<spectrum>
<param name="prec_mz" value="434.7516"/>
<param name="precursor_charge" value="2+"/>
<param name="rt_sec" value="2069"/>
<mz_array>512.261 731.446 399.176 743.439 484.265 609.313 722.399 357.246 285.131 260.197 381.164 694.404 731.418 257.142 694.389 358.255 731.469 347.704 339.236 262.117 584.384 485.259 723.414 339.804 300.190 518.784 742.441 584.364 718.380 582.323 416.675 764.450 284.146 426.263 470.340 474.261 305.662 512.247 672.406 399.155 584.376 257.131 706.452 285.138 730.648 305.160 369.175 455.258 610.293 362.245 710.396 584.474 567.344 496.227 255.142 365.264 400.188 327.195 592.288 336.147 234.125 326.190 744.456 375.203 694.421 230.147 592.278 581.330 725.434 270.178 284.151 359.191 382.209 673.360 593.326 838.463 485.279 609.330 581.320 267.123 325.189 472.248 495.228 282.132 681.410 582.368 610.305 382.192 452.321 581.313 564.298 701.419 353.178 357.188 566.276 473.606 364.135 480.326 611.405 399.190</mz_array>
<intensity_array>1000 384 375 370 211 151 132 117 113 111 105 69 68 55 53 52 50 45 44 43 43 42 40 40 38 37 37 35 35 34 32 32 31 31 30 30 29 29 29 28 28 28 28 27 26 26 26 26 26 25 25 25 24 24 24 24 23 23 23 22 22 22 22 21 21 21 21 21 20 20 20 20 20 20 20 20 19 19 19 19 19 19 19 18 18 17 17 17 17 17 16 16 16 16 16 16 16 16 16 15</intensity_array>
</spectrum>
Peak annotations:
512.261 b4
731.446 y6
399.176 b3
484.265 a4
609.313 b5
722.399 b6
357.246 y3
260.197 y2
381.164 b3-H2O
694.404 a6
257.142 a2
339.236 y3-H2O
262.117 internal FN
470.340 y4
584.376 y5
285.138 b2
305.160 b5 2+
567.344 y5-NH3
592.288 b5-NH3
234.125 internal FN-CO
375.203 internal FNL
581.320 a5
267.123 b2-H2O
325.189 internal NLP
495.228 b4-NH3
452.321 y4-H2O
Peptide candidates:
* HFNLPIK	0.99
Chemical formula: C42H65N11O9
Calculated monoisotopic mass: 867.4967 Da
Precursor mass error: -9.2 ppm
Bond coverage: 6 of 6
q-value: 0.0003
Source protein: PAC2 family protein (NEF87_002669, A0ABY6HV02)
Location: 239-245
Precursor neutral mass: 867.489 Da
Order not shown by the fragments: none

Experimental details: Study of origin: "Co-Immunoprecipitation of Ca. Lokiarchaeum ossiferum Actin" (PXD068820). Source species: Candidatus Lokiarchaeum ossiferum. Sample conditions: material: formaldehyde-crosslinked cell lysate; treatment: anti-Lokiactin antibody pull-down; extract: immunoprecipitation, on-bead digest. Protease used: trypsin. Mass spectrometer used: timsTOF HT.